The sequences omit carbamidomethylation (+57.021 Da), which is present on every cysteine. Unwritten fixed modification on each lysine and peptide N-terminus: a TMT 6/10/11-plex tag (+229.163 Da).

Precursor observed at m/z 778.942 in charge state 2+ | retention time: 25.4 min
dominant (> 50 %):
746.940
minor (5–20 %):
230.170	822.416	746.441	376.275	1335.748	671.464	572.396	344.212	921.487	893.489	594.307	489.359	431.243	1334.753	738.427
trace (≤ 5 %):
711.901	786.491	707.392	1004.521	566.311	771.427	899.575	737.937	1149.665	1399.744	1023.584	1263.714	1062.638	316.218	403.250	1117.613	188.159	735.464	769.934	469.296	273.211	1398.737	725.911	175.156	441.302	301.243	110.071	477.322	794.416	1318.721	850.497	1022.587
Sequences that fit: {"NSYLDVM[+15.9949]LK": 0.99}
PTMs: oxidation on M7
Formula: C64[13C]8H119N13[15N]2O20S
Monoisotopic mass: 1555.8686 Da
Bond coverage: 8 of 8
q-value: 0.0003
From protein: Protein disulfide-isomerase A6 (PDIA6, A0A8V0XGH4)
Protein's organism: Gallus gallus
Peak annotations: {"230.170": "intact tag", "316.218": "a1", "344.212": "b1", "376.275": "y1", "403.250": "a2", "431.243": "b2", "489.359": "y2", "566.311": "a3", "572.396": "y3-CH4SO", "594.307": "b3", "671.464": "y4-CH4SO", "707.392": "b4", "735.464": "y4", "746.940": "p-CH4SO²⁺", "769.934": "p-H2O²⁺", "786.491": "y5-CH4SO", "822.416": "b5", "893.489": "a6", "899.575": "y6-CH4SO", "921.487": "b6", "1004.521": "b7-CH4SO", "1062.638": "y7-CH4SO", "1117.613": "b8-CH4SO", "1149.665": "y8-CH4SO"}

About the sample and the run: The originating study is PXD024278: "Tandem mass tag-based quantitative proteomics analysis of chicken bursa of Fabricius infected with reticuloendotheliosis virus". The sample derives from Gallus gallus. Recorded for this sample: strain: specific-pathogen-free chicken; material: bursa of Fabricius; fraction: 5. The proteins underwent trypsin digestion. MS instrument: Q Exactive Plus | fragmentation: HCD.